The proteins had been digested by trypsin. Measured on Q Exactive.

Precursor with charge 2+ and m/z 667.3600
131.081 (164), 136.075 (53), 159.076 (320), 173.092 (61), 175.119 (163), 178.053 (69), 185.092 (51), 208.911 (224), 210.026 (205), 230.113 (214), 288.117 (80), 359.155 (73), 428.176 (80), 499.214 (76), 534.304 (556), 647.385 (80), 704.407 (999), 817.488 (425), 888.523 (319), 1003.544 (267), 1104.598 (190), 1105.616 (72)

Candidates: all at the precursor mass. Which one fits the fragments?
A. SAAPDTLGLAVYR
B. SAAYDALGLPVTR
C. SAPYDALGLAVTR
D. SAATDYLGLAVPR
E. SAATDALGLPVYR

Answer: E

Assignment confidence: firm, 99%
Peak assignments: 175.119 (y1), 534.304 (y4), 647.385 (y5), 704.407 (y6), 817.488 (y7), 888.523 (y8), 1003.544 (y9), 1104.598 (y10), 159.076 (b2), 230.113 (b3), 428.176 (b5-H2O), 499.214 (b6-H2O), 131.081 (a2), 173.092 (int(AT)), 288.117 (int(ATD)), 359.155 (int(AATD)), 136.075 (immonium Y)